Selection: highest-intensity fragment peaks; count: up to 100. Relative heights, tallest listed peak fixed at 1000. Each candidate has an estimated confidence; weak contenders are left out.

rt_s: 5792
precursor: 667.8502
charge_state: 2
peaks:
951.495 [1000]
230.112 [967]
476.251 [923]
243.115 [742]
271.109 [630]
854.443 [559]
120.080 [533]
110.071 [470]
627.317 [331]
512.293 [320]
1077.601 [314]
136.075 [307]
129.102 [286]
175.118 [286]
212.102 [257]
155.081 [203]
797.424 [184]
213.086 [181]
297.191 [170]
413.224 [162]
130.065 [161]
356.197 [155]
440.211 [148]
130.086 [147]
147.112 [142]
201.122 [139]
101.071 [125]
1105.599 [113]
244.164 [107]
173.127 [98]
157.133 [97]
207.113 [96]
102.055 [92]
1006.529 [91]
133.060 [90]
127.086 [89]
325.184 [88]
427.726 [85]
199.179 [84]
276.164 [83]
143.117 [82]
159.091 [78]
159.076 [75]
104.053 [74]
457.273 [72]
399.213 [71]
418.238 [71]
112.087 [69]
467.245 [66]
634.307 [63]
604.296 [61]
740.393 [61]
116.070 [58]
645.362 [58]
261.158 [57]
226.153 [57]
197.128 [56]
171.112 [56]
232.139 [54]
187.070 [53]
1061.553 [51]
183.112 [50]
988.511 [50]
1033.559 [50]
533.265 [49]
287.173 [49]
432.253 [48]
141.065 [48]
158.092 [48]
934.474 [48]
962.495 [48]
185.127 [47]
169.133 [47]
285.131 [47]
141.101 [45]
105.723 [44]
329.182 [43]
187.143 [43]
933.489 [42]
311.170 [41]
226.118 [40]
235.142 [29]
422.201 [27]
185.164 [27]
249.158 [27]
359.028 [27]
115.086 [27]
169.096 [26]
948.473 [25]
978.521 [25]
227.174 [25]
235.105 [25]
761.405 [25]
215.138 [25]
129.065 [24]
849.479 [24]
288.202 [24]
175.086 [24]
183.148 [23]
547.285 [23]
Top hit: SAAVFIQAWWR
Match confidence: 95%
Mods: none; Theoretical neutral mass: 1333.6931 Da; Error: -5.5 ppm; Matched intensity: 27%; Bonds covered: 6 of 10; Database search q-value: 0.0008; Protein's organism: Homo sapiens; Neutral mass: 1333.686 Da; Residues whose order the peaks leave open: S1-A2, I6-A8
Peak assignments: 175.118 is y1 +R | 547.285 is y3 +WW | 1006.529 is y7 | 1105.599 is y8 +V | 159.076 is b2 +SA | 230.112 is b3 +A | 329.182 is b4 +V | 476.251 is b5 +F | 158.092 is y1-NH3 | 141.065 is b2-H2O | 212.102 is b3-H2O | 311.170 is b4-H2O | 101.071 is imm. Q | 112.087 is imm. R-NH3 | 120.080 is imm. F | 159.091 is imm. W

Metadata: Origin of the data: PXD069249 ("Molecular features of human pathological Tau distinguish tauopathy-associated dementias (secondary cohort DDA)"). The origin of the sample is Homo sapiens. Recorded for this sample: material: brain tissue, Brodmann area 39; extract: sarkosyl-insoluble fraction; clinical group: progressive supranuclear palsy. The protein sample was treated with trypsin for digestion. How were the spectra acquired? On Q Exactive HF, using HCD.